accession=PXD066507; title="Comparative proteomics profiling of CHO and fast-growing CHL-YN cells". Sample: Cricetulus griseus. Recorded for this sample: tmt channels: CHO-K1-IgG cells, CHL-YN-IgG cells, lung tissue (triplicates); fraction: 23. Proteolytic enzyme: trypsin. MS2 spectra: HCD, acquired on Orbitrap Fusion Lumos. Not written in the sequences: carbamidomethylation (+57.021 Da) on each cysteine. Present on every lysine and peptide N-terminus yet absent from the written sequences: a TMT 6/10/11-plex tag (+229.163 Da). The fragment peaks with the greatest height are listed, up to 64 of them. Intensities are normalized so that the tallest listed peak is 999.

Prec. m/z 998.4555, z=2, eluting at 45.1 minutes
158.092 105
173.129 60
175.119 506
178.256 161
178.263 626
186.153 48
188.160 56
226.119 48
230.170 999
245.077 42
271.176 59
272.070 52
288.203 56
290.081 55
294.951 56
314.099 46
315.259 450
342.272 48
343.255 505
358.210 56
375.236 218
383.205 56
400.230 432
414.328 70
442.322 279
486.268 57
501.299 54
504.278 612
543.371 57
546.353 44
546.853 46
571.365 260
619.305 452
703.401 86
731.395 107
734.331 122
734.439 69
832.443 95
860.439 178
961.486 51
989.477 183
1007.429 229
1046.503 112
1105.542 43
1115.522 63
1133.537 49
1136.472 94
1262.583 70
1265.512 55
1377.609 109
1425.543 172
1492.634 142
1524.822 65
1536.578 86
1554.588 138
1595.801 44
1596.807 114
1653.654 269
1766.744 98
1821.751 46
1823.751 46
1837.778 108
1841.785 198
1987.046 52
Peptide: IVECEEGSEDDESLR
How sure: confident, 99%
PTMs: only the fixed ones
Monoisotopic mass: 1994.8942 Da
Matched intensity: 74%
Protein: Cleavage and polyadenylation specificity factor subunit 3 (Cpsf3, A0A8C2LYA8)
Order not shown by the fragments: none
Ions assigned: 175.12 [y1]; 288.20 [y2]; 375.24 [y3]; 504.28 [y4]; 619.31 [y5]; 734.33 [y6]; 1007.43 [y9]; 1136.47 [y10]; 1265.51 [y11]; 1425.54 [y12]; 1554.59 [y13]; 1653.65 [y14]; 343.26 [b1]; 442.32 [b2]; 571.37 [b3]; 731.40 [b4]; 860.44 [b5]; 989.48 [b6]; 1046.50 [b7]; 1133.54 [b8]; 1262.58 [b9]; 1377.61 [b10]; 1492.63 [b11]; 158.09 [y1-17]; 271.18 [y2-17]; 358.21 [y3-17]; 486.27 [y4-18]; 1536.58 [y13-18]; 1115.52 [b8-18]; 315.26 [a1]; 414.33 [a2]; 543.37 [a3]; 703.40 [a4]; 832.44 [a5]; 961.49 [a6]; 1105.54 [a8]; 245.08 [int ED]; 272.07 [int EC-18]; 290.08 [int EC]; 230.17 [whole tag]